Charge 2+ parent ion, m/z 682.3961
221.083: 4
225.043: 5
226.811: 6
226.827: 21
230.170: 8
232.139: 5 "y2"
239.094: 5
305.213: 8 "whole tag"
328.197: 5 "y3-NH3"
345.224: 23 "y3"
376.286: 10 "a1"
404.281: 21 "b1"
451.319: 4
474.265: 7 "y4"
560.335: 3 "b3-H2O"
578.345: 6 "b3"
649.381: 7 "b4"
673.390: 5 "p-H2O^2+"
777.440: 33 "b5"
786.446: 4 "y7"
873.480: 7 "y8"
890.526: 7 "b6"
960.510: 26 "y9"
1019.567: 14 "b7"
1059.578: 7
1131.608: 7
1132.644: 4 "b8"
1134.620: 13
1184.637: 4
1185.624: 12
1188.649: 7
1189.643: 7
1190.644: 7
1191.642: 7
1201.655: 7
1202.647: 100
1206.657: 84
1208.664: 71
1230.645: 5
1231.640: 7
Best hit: (+304.21)-VSSAQIELGR
Match probability: 0.99
Molecular formula: C52[13C]7H103N15[15N]2O19
Calculated mass: 1362.7792 Da
Intensity explained: 33%
Bonds covered: 8 of 9
Protein: CcpA protein (ccpA, Q6MPF1)
Protein positions: 64-73
Species: Bdellovibrio bacteriovorus
Residues the ladder does not order: G9-R10

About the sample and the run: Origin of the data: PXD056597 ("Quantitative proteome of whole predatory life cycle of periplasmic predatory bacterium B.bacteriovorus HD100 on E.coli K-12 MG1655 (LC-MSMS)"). This one is from Bdellovibrio bacteriovorus HD100. The sample: strain: HD100 and K-12 MG1655; material: cell pellet; genotype: wild type; medium: Ca/HEPES buffer. Digestion protease: trypsin. Instrument | Orbitrap Fusion Lumos.